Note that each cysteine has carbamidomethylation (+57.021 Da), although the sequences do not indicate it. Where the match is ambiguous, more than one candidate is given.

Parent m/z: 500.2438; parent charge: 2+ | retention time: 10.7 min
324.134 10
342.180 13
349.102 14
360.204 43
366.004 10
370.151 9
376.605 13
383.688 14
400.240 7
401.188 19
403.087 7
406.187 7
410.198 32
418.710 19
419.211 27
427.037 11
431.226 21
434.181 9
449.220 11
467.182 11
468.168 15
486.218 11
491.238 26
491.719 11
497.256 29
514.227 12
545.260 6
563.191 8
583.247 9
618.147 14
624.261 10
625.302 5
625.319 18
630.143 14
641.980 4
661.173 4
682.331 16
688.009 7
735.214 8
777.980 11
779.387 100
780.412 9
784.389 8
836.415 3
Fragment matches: 360.20 is y3, 410.20 is y8-17^2, 418.71 is y8^2, 491.24 is p-18^2, 491.72 is p-17^2, 497.26 is y4, 625.32 is y5, 682.33 is y6, 779.39 is y7, 836.42 is y8
Top candidate: YGPGQHGQR
Match probability: 99%
Next best: n/a
PTMs: none
Molecular formula: C42H62N16O13
Calculated mass: 998.4682 Da
Precursor error: +4.8 ppm
Intensity explained: 45%
Bonds covered: 6 of 8
From protein: Small ribosomal subunit protein uS4 (rpsD, B8H053)
Location: 32-40
Measured neutral mass: 998.473 Da
Cleavage: one end was not made by the enzyme

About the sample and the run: Biological source: Caulobacter vibrioides NA1000. Cleaved with trypsin. These spectra were measured on timsTOF Pro.